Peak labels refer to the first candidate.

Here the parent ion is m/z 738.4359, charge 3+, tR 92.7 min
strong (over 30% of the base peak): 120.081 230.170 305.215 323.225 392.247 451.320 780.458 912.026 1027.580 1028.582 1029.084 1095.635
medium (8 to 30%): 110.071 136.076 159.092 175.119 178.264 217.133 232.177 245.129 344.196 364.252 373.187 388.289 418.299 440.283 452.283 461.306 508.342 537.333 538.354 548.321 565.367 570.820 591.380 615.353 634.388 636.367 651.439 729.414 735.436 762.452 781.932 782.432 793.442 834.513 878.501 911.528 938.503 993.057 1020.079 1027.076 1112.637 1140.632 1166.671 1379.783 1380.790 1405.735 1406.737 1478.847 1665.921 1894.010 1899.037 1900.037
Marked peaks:
451.320: y1 +K(+304.21)
538.354: y2 +S
651.439: y3 +L
1095.635: y7
548.321: y7^2
1166.671: y8 +A
1379.783: y10 +NV
1478.847: y11 +V
911.528: y14^2 +PFV
392.247: b1 +(+304.21)-S
636.367: b3 +PF
735.436: b4 +V
780.458: y12-18^2
364.252: a1
461.306: a2
344.196: internal PFV
120.081: F immonium
305.215: cleaved tag
912.026: y14^2+i
1380.790: y10+i
Proposed peptide: (+304.21)-SPFVVNVAPPLDLSK(+304.21) with a sodium ion in place of a proton (+21.982 Da); the site is not settled
Assignment confidence: 0.90
Observed mass: 2212.286 Da

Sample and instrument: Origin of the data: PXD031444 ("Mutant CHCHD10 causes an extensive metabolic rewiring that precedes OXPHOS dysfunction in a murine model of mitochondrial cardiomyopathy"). Material from Mus musculus was analysed. Conditions of this sample: material: heart. Enzyme: trypsin. Mass spectrometer Orbitrap Fusion Lumos, fragmentation HCD.